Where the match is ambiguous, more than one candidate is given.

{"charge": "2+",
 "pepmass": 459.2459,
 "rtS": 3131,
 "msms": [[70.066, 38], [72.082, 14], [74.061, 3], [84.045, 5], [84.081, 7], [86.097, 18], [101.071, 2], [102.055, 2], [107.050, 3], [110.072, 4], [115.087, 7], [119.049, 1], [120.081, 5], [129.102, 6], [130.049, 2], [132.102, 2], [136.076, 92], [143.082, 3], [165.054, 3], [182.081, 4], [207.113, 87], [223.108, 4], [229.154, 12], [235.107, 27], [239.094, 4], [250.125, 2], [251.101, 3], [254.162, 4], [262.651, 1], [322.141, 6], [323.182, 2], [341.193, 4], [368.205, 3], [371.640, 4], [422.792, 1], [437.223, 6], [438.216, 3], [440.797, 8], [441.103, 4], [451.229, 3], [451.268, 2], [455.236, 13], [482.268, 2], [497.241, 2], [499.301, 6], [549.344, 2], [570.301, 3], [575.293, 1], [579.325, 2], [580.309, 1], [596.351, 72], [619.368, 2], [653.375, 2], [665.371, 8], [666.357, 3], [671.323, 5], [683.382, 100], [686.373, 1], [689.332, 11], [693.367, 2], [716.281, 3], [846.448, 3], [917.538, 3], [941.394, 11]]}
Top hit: AYSPRNPL (very high, 99%)
Mods: none
Elemental formula: C41H64N12O12
Precursor error: +0.6 ppm
Backbone bonds with an ion: 7 of 7
Source protein: Small subunit processome component 20 homolog (UTP20, O75691)
Residues: 2635-2642
Observed mass: 916.477 Da
Residues whose order the peaks leave open: none
Ions assigned: y1 +L = 132.102; y2 +P = 229.154; y4 +RN = 499.301; y5 +P = 596.351; y6 +S = 683.382; y7 +Y = 846.448; b2 +AY = 235.107; b3 +S = 322.141; b5 +PR = 575.293; b6 +N = 689.332; y4-NH3 = 482.268; y5-NH3 = 579.325; y6-H2O = 665.371; y6-NH3 = 666.357; b6-H2O = 671.323; a2 = 207.113; int. YS-CO = 223.108; int. YS = 251.101; int. PR = 254.162; int. SPR-H2O = 323.182; int. SPR = 341.193; int. PRN = 368.205; int. SPRN = 455.236; P immonium = 70.066; L/I immonium = 86.097; Y immonium = 136.076

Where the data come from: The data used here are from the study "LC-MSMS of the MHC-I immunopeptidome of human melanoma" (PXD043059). The sample is from Homo sapiens. Conditions of this sample: extract: MHC class I immunoprecipitated peptides. Measurement was carried out with no protease digestion. Mass spectrometer used: orbitrap.